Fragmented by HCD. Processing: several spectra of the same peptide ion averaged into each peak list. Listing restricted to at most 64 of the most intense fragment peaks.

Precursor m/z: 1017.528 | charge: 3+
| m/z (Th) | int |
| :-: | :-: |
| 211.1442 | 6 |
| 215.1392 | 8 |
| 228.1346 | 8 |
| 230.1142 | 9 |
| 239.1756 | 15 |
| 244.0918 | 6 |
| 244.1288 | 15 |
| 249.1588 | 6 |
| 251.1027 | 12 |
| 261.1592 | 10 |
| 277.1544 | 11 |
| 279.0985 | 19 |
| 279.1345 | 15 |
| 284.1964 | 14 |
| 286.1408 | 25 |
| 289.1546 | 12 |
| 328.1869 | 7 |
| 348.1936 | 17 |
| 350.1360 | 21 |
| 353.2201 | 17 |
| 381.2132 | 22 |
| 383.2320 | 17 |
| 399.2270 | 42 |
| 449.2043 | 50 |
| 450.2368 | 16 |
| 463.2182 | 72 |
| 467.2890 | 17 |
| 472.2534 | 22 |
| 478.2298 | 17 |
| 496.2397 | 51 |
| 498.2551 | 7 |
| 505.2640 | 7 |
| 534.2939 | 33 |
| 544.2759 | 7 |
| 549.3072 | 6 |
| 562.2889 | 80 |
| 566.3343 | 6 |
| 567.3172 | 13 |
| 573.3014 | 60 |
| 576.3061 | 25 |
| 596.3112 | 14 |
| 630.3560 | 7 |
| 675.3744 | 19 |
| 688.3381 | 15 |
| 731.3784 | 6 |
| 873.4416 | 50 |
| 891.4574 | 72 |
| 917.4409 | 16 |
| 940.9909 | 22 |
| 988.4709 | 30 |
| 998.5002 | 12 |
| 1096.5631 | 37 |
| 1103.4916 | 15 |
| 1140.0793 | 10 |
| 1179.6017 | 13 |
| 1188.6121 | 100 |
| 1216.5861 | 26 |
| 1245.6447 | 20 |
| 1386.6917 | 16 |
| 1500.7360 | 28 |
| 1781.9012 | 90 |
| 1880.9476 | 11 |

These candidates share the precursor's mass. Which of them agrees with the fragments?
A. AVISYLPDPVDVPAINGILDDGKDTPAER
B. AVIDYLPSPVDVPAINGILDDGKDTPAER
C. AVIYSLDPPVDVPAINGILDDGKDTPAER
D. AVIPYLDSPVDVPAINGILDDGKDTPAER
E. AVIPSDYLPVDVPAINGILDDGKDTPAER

Answer: B

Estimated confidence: 99%
Peak annotations:
- internal LP, 211.14
- internal IN, 228.13
- internal KD, 244.13
- internal YL-CO, 249.16
- internal DY-CO, 251.10
- internal YL, 277.15
- internal DY, 279.10
- b3, 284.20
- internal VID, 328.19
- b4-H2O, 381.21
- b4, 399.23
- y4, 472.25
- internal PSPVD, 496.24
- internal IDYL, 505.26
- a5, 534.29
- b5-H2O, 544.28
- b5, 562.29
- internal PAINGI, 566.33
- y5, 573.30
- b6, 675.37
- y6, 688.34
- y8, 873.44
- y17²⁺, 891.46
- y18²⁺, 940.99
- y9, 988.47
- y19²⁺, 998.50
- y21²⁺, 1096.56
- y10, 1103.49
- y22²⁺, 1140.08
- y23-H2O²⁺, 1179.60
- y23²⁺, 1188.61
- y11, 1216.59
- y13, 1386.69
- y14, 1500.74
- y17, 1781.90
- y18, 1880.95